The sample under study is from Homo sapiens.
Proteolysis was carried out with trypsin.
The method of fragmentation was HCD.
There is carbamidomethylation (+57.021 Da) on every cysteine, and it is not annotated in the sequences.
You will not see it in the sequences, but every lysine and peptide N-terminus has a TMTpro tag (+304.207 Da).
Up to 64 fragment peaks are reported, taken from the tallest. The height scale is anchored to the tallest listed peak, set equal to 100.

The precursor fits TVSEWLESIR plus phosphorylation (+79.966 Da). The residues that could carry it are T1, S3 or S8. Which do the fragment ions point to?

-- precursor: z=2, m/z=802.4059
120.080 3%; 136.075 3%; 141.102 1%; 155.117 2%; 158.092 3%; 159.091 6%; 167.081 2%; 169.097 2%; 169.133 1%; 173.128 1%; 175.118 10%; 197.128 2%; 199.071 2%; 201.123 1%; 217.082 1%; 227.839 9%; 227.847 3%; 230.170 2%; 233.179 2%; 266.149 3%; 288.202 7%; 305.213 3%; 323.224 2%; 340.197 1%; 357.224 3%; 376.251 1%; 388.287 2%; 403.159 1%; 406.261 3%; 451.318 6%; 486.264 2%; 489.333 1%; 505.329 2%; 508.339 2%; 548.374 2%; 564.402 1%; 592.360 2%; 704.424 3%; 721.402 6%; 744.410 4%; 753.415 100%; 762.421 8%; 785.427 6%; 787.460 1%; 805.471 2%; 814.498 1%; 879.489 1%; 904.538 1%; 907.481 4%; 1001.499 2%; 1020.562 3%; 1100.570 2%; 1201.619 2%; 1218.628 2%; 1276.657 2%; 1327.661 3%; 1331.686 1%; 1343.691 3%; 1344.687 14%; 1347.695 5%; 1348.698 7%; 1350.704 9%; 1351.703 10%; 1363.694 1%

Position of the modification: S8. Written out: TVSEWLES[+79.9663]IR. b4 at 721.402, b5 at 907.481 and b6 at 1020.562 can be explained by S8 but not by S3. Fits S8, not T1: b1 at 406.261, b4 at 721.402 and b5 at 907.481.

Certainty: very high
Fragment ions: 175.118 [y1]; 288.202 [y2]; 406.261 [b1]; 505.329 [b2]; 592.360 [b3]; 721.402 [b4]; 907.481 [b5]; 1020.562 [b6]; 158.092 [y1-NH3]; 357.224 [y3-H3PO4]; 486.264 [y4-H3PO4]; 785.427 [y6-H3PO4]; 1001.499 [y8-H3PO4]; 1100.570 [y9-H3PO4]; 1218.628 [b8-H3PO4]; 879.489 [a5]; 753.415 [prec-H3PO4^2]; 199.071 [internal-SE-H2O]; 217.082 [internal-SE]; 403.159 [internal-SEW]; 159.091 [immonium W]; 305.213 [cleaved tag]